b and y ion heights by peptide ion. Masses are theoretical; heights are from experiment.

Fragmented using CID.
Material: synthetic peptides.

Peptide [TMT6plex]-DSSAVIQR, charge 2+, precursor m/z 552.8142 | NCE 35
175.119(17) (y1)
303.178(4) (y2)
345.197(34) (b1)
380.719(3) (y7++)
416.262(7) (y3)
432.229(8) (b2)
515.330(6) (y4)
519.261(10) (b3)
586.367(7) (y5)
590.298(42) (b4)
673.399(13) (y6)
689.367(100) (b5)
760.431(49) (y7)
802.451(56) (b6)
930.509(30) (b7)

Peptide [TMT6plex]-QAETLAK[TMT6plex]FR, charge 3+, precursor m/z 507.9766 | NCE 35
175.119(11) (y1)
322.187(4) (y2)
340.226(2) (y3++)
358.229(13) (b1)
375.745(8) (y4++)
429.266(17) (b2)
432.287(5) (y5++)
482.811(100) (y6++)
547.332(5) (y7++)
558.308(42) (b3)
582.851(21) (y8++)
600.871(63) (b7++)
659.356(22) (b4)
674.405(52) (b8++)
679.445(3) (y3)
750.482(5) (y4)
772.440(7) (b5)
843.477(4) (b6)
863.566(1) (y5)
964.614(2) (y6)
1093.657(1) (y7)
1164.694(2) (y8)

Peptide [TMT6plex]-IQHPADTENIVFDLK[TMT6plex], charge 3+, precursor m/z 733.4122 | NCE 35
376.276(17) (y1)
388.734(2) (b5++)
446.248(3) (b6++)
471.313(2) (b2)
489.360(21) (y2)
496.772(3) (b7++)
561.293(7) (b8++)
603.850(1) (y8++)
604.387(28) (y3)
608.372(16) (b3)
618.315(43) (b9++)
674.857(100) (b10++)
705.424(1) (b4)
711.888(1) (y10++)
724.391(3) (b11++)
751.455(64) (y4)
776.462(2) (b5)
795.932(4) (y12++)
797.925(24) (b12++)
850.524(47) (y5)
855.438(44) (b13++)
891.489(3) (b6)
911.980(20) (b14++)
963.608(4) (y6)
1077.651(5) (y7)
1121.579(2) (b8)
1307.741(1) (y9)

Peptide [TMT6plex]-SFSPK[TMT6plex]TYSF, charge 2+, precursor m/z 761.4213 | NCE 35
253.118(2) (y2)
317.202(20) (b1)
437.747(3) (y5++)
464.271(25) (b2)
486.274(1) (y6++)
503.310(32) (b5++)
551.303(39) (b3)
553.834(54) (b6++)
603.324(1) (y8++)
635.366(100) (b7++)
648.355(5) (b4)
678.882(91) (b8++)
874.487(5) (y5)
971.540(70) (y6)
1005.613(4) (b5)
1058.572(39) (y7)
1106.661(1) (b6)
1205.640(29) (y8)